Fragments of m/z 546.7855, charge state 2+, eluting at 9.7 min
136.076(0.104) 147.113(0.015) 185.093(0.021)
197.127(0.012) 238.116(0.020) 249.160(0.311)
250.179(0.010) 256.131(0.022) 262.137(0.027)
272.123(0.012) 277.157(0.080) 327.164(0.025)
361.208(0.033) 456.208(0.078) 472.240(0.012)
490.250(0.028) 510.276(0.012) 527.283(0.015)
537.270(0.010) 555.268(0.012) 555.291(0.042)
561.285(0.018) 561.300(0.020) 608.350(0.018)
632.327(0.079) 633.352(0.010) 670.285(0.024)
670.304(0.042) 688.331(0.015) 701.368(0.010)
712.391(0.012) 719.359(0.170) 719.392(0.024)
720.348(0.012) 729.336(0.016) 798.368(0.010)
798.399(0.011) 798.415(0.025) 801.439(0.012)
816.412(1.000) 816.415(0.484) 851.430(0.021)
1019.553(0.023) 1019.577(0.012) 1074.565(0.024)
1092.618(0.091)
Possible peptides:
1) YIPSAAEVDK (secure)
Modifications: none; Chemical formula: C49H77N11O17; Theoretical neutral mass: 1091.5499 Da; Precursor error: +6.0 ppm; Matched intensity: 66%; Cleavages seen: 8 of 9; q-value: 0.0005; Observed mass: 1091.556 Da
Ions assigned:
ion	m/z
imm. Y	136.076
y1	147.113
PS internal	185.093
a2	249.160
PSA internal	256.131
y2	262.137
AAE internal	272.123
b2	277.157
PSAA internal	327.164
y3	361.208
PSAAE internal	456.208
y4-H2O	472.240
y4	490.250
y5	561.285
y6	632.327
y7	719.359
y8-H2O	798.399
y8	816.412

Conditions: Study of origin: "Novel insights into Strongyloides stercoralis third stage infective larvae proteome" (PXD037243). Source organism: Strongyloides stercoralis. Conditions of this sample: material: infective third-stage larvae (iL3); time: 3 days agar plate culture; extract: RapiGest SF in TEAB lysate, tryptic digest. Digest: trypsin. Acquired on TripleTOF 5600.